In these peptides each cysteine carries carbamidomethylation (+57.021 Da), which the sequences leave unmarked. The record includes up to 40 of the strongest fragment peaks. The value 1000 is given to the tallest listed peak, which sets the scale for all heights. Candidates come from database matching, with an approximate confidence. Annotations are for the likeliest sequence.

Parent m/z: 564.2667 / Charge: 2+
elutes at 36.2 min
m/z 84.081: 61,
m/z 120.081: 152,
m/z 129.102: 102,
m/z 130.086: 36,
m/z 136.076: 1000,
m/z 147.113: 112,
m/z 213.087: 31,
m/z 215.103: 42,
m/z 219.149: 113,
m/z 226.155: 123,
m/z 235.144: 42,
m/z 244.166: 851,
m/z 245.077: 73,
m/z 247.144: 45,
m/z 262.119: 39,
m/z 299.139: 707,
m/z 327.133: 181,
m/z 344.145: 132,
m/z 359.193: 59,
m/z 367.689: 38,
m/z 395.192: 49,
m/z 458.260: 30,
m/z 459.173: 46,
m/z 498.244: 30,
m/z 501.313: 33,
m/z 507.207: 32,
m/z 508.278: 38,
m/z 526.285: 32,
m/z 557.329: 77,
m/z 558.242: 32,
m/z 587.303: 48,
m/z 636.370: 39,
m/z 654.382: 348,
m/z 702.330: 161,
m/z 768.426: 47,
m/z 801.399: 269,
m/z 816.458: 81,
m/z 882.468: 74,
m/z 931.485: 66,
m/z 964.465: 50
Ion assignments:
imm(K-NH3): 84.081
y1-H2O: 129.102
y1-NH3: 130.086
imm(Y): 136.076
y1: 147.113
int DP: 213.087
int VD: 215.103
y2-H2O: 226.155
y2: 244.166
int DE: 245.077
a2: 299.139
b2: 327.133
int VDE: 344.145
y3: 359.193
y4: 458.260
int DEVD: 459.173
int YVDE: 507.207
y5: 587.303
y6: 702.330
y7: 801.399
y8: 964.465
Peptide call: YYVDEVDPK
Assignment confidence: very strong, 99%
Share of listed intensity explained: 75%; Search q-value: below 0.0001; Neutral mass: 1126.519 Da; Order not shown by the fragments: none

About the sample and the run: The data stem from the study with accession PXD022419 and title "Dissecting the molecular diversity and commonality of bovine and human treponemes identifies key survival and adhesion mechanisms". Recorded for this sample: organism: Treponema phagedenis; material: cell pellet. Proteolytic enzyme: trypsin. Analysis was carried out on Q Exactive.